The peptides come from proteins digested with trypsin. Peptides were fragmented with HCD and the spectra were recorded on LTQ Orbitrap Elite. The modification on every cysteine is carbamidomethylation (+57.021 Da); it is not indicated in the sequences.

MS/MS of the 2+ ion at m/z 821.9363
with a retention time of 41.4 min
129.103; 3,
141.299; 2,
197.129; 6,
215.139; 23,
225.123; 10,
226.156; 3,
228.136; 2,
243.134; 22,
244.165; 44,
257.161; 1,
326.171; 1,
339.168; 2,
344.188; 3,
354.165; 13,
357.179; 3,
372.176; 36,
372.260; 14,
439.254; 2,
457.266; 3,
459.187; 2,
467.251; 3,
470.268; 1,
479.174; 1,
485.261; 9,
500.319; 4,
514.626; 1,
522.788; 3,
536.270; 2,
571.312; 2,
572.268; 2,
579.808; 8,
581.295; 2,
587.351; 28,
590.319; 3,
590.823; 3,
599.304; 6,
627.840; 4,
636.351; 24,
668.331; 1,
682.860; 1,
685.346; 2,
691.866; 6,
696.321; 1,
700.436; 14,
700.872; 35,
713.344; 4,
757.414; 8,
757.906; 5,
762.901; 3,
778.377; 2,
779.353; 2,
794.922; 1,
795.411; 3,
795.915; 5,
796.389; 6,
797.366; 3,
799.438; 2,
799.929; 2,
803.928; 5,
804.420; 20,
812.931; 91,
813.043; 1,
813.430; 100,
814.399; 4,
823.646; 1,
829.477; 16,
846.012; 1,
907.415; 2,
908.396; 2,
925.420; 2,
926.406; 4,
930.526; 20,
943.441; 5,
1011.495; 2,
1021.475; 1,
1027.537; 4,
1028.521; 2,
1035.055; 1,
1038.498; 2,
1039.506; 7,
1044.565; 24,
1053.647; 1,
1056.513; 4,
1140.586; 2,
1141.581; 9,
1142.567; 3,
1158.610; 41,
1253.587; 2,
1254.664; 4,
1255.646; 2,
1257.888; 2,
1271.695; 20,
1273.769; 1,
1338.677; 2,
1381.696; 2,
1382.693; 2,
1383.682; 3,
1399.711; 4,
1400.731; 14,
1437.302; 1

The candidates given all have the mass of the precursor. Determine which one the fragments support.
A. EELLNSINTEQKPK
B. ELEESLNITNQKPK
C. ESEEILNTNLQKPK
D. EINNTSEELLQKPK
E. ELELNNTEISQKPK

ELELNNTEISQKPK (E). The matched b and y ions number 14 for A, 11 for B, 5 for C, 10 for D and 25 for E.

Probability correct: 99%
Annotated peaks: 244.165 (y2), 372.260 (y3), 500.319 (y4), 587.351 (y5), 700.436 (y6), 829.477 (y7), 930.526 (y8), 1044.565 (y9), 522.788 (y9^2), 1158.610 (y10), 579.808 (y10^2), 1271.695 (y11), 636.351 (y11^2), 1400.731 (y12), 700.872 (y12^2), 757.414 (y13^2), 243.134 (b2), 372.176 (b3), 485.261 (b4), 599.304 (b5), 713.344 (b6), 814.399 (b7), 943.441 (b8), 1056.513 (b9), 1399.711 (b12), 129.103 (y1-18), 226.156 (y2-18), 1027.537 (y9-17), 1141.581 (y10-17), 1254.664 (y11-17), 627.840 (y11-17^2), 691.866 (y12-18^2), 225.123 (b2-18), 354.165 (b3-18), 467.251 (b4-18), 581.295 (b5-18), 696.321 (b6-17), 796.389 (b7-18), 797.366 (b7-17), 925.420 (b8-18), 926.406 (b8-17), 1381.696 (b12-18), 215.139 (a2), 457.266 (a4), 571.312 (a5), 1028.521 (a9), 812.931 (p-18^2), 813.430 (p-17^2), 228.136 (int. LN), 257.161 (int. QK), 339.168 (int. ELN-18), 357.179 (int. ELN), 1382.693 (b12-18 13C)